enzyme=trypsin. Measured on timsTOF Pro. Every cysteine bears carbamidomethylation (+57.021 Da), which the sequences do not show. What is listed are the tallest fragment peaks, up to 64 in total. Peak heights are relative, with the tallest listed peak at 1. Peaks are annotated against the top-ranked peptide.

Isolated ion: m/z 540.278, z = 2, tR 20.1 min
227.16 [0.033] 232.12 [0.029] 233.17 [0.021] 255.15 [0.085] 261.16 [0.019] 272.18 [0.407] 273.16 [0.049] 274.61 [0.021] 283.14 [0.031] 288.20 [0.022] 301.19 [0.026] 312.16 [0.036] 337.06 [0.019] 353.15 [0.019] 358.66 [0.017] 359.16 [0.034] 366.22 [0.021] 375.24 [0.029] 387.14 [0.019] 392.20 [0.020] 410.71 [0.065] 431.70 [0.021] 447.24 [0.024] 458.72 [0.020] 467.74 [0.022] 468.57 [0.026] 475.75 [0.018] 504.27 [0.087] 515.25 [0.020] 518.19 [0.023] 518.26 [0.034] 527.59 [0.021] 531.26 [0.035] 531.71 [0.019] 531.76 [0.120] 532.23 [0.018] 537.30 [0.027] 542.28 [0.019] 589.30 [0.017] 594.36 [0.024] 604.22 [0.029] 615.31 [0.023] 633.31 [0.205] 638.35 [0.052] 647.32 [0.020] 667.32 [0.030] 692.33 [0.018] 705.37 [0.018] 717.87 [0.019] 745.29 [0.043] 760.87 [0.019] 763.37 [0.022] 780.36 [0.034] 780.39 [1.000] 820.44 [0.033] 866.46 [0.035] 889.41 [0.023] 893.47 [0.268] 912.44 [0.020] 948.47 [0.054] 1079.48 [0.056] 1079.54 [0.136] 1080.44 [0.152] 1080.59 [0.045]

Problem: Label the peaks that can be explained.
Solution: y3 = 375.24, y4 = 504.27, y5 = 633.31, y6 = 780.39, y7 = 893.47, b3 = 447.24, y5-H2O = 615.31, y6-NH3 = 763.37, a2 = 272.18, precursor-NH3++ = 531.76, precursor = 1079.54, internal-IF = 261.16

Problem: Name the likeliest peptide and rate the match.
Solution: WIFEESLR
Confidence: very high, 99%

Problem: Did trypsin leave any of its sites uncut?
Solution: No missed sites.

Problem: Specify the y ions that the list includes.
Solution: y3, y4, y5, y6 and y7.

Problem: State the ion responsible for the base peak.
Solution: It is y6 at m/z 780.39: the last 6 residues (FEESLR), charge 1+.